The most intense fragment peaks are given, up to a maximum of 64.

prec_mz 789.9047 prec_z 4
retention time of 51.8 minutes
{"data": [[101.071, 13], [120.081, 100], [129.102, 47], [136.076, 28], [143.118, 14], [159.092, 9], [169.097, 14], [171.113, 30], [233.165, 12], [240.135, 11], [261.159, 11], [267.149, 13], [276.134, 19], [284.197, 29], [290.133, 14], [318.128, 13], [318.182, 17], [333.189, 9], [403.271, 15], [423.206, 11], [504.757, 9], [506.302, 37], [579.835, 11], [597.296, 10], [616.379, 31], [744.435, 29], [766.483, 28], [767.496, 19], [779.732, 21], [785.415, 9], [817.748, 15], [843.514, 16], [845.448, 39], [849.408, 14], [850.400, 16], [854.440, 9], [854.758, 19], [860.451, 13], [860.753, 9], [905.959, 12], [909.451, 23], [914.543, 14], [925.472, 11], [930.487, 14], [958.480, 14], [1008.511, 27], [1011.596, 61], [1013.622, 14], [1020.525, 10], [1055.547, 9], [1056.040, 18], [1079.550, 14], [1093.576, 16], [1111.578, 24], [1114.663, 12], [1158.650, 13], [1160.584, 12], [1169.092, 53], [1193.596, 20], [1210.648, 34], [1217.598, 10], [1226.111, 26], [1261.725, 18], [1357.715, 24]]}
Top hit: IGLFFQNPEATKLFEEVNAYGEELRNK
How sure: 99%
Not ruled out: n/a
PTMs: none | Calculated monoisotopic mass: 3155.5928 Da | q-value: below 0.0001 | Protein: YlbF family regulator (Amuc_1588, B2ULM1) | Protein positions: 34-60 | Residues whose order the peaks leave open: I1-G2, F5-Q6, P8-E9, T11-K12, F14-V17, G21-R25, N26-K27
Matched peaks: 120.081 = F immonium | 1169.092 = y(20) 2+ | 129.102 = y(1)-H2O | 845.448 = y(7) | 171.113 = b(2) | 284.197 = b(3) | 136.076 = Y immonium | 1008.511 = y(8) | 1226.111 = y(21) 2+ | 909.451 = y(23) 3+ | 779.732 = y(20) 3+ | 1193.596 = y(10) | 276.134 = internal-FQ | 1056.040 = y(18) 2+ | 318.182 = internal-GLF | 817.748 = y(21) 3+ | 958.480 = y(24) 3+ | 143.118 = a(2) | 849.408 = y(14) 2+ | 1079.550 = y(9) | 101.071 = Q immonium | 905.959 = y(15) 2+ | 1160.584 = y(20)-NH3 2+ | 261.159 = y(2) | 423.206 = internal-FFQ | 1020.525 = y(17) 2+ | 1217.598 = y(21)-NH3 2+ | 597.296 = y(10) 2+ | 504.757 = y(8) 2+ | 785.415 = parent-H2O 4+
Probable second peptide in the scan: AFLELDHVSVVFPAVQGLLSAR, 3+, precursor 790.11. Ions: 333.189 = y(3) | 616.379 = y(6) | 744.435 = y(7) | 914.543 = y(9) | 925.472 = b(8) | 1011.596 = y(10) | 1111.578 = b(10) | 1210.648 = b(11) | 1357.715 = b(12)

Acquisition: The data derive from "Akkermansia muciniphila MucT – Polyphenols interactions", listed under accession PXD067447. The sample was prepared from Akkermansia muciniphila ATCC BAA-835. Conditions of this sample: strain: MucT (ATCC BAA-835); material: cells; medium: basal medium; treatment: vehicle control; time: 21 h. Digestion protease: trypsin. Acquisition details: instrument Orbitrap Exploris 480, fragmentation HCD.